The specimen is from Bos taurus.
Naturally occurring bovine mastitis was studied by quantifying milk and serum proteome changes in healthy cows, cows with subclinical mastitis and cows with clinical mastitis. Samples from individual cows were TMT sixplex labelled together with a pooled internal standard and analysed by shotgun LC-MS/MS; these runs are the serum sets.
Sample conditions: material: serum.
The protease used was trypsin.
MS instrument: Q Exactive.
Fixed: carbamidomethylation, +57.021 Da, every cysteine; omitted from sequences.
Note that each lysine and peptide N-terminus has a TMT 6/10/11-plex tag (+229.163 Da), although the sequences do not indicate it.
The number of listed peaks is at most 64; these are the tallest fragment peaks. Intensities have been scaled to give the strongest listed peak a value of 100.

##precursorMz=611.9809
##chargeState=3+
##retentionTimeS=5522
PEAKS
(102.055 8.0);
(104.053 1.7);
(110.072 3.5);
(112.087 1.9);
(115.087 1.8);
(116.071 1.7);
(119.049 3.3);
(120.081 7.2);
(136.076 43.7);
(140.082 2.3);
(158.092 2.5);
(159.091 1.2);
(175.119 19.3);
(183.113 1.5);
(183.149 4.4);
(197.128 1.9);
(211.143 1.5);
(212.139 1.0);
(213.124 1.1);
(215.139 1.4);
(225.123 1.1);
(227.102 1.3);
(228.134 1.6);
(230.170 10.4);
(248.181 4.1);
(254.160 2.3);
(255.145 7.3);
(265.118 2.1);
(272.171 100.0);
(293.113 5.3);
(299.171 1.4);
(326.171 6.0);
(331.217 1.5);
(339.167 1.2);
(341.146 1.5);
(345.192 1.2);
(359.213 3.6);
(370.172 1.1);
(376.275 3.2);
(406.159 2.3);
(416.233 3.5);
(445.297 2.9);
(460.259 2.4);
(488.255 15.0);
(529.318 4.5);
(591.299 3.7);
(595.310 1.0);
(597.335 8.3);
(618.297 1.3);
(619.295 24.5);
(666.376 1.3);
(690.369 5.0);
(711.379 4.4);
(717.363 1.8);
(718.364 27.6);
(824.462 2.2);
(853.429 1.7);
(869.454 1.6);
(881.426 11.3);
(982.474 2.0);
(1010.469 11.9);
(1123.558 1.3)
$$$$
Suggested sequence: EEMVYELNPLDPR
Certainty: firm, 99%
Mods: only the fixed ones
Elemental formula: C78[13C]4H129N18[15N]O26S
Mass error: +1.5 ppm
Protein's organism: Bos taurus
Order taken from the database: P9-D11
Assigned peaks: {"102.055": "immonium E", "104.053": "immonium M", "112.087": "immonium R-17", "136.076": "immonium Y", "158.092": "y1-17", "175.119": "y1", "183.149": "int. PL-28", "211.143": "int. PL", "228.134": "int. LN", "230.170": "tag ion", "254.160": "y2-18", "255.145": "y2-17", "265.118": "int. YE-28", "272.171": "y2", "293.113": "int. YE", "299.171": "y5^2+", "326.171": "int. PLD", "331.217": "a1", "359.213": "b1", "370.172": "y3-17", "460.259": "a2", "488.255": "b2", "591.299": "a3", "597.335": "y5", "619.295": "b3", "690.369": "a4", "711.379": "y6", "718.364": "b4", "824.462": "y7", "853.429": "a5", "881.426": "b5", "982.474": "a6", "1010.469": "b6", "1123.558": "b7"}